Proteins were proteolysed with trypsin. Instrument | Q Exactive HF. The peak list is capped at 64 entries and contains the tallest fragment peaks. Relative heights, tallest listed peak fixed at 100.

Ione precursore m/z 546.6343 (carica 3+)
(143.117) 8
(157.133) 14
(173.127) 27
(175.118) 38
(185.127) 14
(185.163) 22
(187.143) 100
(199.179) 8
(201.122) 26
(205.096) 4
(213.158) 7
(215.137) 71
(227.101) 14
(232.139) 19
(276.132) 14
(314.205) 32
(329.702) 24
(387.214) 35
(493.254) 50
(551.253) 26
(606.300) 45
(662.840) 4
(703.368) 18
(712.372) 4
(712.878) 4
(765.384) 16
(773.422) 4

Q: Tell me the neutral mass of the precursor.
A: Evaluating 3 × (m/z − 1.00728) gives 1636.881 Da.

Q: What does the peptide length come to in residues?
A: Its length is 14 residues.

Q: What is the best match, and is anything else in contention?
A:
1) TIVLPEPDDDRVLR - almost certain, 99%

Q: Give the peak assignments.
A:
ion	m/z
a2	187.143
b2	215.137
y8 2+	493.254
y10 2+	606.300
y1	175.118
y6 2+	387.214
b3	314.205
y5 2+	329.702
internal-IV-CO	185.163
y12-H2O 2+	703.368
internal-PE	227.101
internal-IV	213.158
y12 2+ isotope	712.878
y11 2+	662.840
y6	773.422
y12 2+	712.372

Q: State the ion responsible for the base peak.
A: For m/z 187.143, the assignment is a2: the first 2 residues (TI), charge 1+, minus CO.